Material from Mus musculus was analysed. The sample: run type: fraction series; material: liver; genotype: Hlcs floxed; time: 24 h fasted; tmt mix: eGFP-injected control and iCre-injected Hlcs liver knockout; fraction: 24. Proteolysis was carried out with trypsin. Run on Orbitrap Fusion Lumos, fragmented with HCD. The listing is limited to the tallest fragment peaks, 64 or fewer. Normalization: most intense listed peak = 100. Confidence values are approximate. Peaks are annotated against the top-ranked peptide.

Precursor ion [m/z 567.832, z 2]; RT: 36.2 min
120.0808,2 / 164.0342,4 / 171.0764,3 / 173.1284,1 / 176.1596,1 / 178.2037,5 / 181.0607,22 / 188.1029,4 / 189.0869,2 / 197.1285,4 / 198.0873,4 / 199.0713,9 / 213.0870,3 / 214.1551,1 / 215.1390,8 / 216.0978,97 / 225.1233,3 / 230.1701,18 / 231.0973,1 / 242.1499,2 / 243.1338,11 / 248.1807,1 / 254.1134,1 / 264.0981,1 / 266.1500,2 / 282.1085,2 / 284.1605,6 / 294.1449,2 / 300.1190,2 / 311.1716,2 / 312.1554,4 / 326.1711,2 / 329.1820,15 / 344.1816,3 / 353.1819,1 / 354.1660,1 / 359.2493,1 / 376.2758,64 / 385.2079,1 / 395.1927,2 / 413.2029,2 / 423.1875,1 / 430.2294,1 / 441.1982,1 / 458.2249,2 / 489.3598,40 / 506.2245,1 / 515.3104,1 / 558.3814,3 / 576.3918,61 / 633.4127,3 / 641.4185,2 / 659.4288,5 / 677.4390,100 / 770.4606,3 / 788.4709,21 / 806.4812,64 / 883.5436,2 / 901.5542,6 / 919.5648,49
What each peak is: [(376.2758, "y1 +K(tmt)"), (489.3598, "y2 +L"), (576.3918, "y3 +S"), (677.4390, "y4 +T"), (806.4812, "y5 +E"), (919.5648, "y6 +L"), (216.0978, "b2 +SQ"), (329.1820, "b3 +L"), (458.2249, "b4 +E"), (359.2493, "y1-17"), (558.3814, "y3-18"), (659.4288, "y4-18"), (788.4709, "y5-18"), (901.5542, "y6-18"), (515.3104, "y7-18^2"), (198.0873, "b2-18"), (199.0713, "b2-17"), (311.1716, "b3-18"), (312.1554, "b3-17"), (441.1982, "b4-17"), (188.1029, "a2"), (430.2294, "a4"), (171.0764, "internal TS-18"), (189.0869, "internal TS"), (213.0870, "internal ET-18"), (214.1551, "internal QL-28"), (215.1390, "internal LE-28"), (225.1233, "internal LE-18"), (231.0973, "internal ET"), (242.1499, "internal QL"), (243.1338, "internal LE"), (326.1711, "internal LET-18"), (344.1816, "internal LET"), (230.1701, "whole tag")]
Interpretation: SQLETSLK(tmt) [firm]
Modified residues: a TMT 6/10/11-plex tag on K8 | Theoretical neutral mass: 1133.6495 Da | Order taken from the database: S1-Q2